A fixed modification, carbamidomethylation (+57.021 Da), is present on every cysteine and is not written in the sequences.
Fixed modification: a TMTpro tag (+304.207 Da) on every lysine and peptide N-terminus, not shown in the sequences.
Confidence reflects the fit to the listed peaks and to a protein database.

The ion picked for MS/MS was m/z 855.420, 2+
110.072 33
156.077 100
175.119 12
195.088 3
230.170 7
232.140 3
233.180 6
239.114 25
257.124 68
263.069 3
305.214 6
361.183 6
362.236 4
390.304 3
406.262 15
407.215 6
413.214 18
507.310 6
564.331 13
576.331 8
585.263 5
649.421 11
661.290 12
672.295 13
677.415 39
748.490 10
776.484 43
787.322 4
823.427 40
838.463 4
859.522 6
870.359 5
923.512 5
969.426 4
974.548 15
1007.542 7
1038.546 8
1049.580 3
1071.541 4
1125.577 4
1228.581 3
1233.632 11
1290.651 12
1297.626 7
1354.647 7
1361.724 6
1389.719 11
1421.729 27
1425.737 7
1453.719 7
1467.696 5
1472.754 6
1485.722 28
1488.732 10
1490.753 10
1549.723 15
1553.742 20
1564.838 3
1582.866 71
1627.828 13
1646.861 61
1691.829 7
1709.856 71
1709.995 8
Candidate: TTGM[Oxidation]VLDSGDGVTH
Confidence: very high
Chemical formula: C64[13C]7H117N17[15N]2O27S
Intensity explained: 43%
Bond coverage: 10 of 13
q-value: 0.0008
Protein match: Actin, alpha cardiac muscle 1-like isoform X2 (LOC103065681, A0A9F2RAD0)
Position in protein: 151-164
Species: Python bivittatus
Peptide ends: one end was not made by the enzyme
Assignments: 110.072 -> immonium H, 156.077 -> y1, 239.114 -> y2-H2O, 257.124 -> y2, 305.214 -> cleaved tag, 406.262 -> b1, 413.214 -> y4, 507.310 -> b2, 564.331 -> b3, 585.263 -> y6, 672.295 -> y7, 787.322 -> y8, 823.427 -> prec-CH4SO^2+, 859.522 -> b6-CH4SO, 923.512 -> b6, 974.548 -> b7-CH4SO, 1038.546 -> b7, 1125.577 -> b8, 1233.632 -> b10-CH4SO, 1290.651 -> b11-CH4SO, 1297.626 -> b10, 1354.647 -> b11, 1389.719 -> b12-CH4SO, 1453.719 -> b12

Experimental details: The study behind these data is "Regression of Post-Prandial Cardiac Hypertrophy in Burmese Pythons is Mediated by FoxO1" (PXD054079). The sample material stems from Python bivittatus. The digesting enzyme was trypsin. The data come from Q Exactive HF-X. Processing: isotope clusters collapsed and converted to charge 1; other peaks left as measured.